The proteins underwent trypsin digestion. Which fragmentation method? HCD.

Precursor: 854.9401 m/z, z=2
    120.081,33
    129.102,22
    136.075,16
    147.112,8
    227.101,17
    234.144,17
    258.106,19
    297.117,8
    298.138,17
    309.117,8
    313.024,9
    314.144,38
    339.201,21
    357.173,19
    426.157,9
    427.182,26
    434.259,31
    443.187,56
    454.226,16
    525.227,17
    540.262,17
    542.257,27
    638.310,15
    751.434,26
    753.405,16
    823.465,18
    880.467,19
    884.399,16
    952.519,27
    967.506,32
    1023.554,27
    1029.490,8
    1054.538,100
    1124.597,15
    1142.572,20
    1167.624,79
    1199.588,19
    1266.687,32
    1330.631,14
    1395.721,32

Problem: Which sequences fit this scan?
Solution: NAQEVLSSEGFLSLSK, probability 0.99

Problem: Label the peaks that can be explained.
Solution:
147.112 → y1 +K
234.144 → y2 +S
434.259 → y4 +SL
751.434 → y7 +GFL
880.467 → y8 +E
967.506 → y9 +S
1054.538 → y10 +S
1167.624 → y11 +L
1266.687 → y12 +V
1395.721 → y13 +E
314.144 → b3 +NAQ
443.187 → b4 +E
542.257 → b5 +V
129.102 → y1-H2O
297.117 → b3-NH3
426.157 → b4-NH3
525.227 → b5-NH3
638.310 → b6-NH3
258.106 → internal QE
357.173 → internal QEV
120.081 → Imm-F

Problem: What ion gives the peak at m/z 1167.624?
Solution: Assignment for m/z 1167.624: y11, i.e. the last 11 residues (LSSEGFLSLSK), charge 1+.

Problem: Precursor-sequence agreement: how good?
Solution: theoretical_mz=854.9412; error=-1.3 ppm.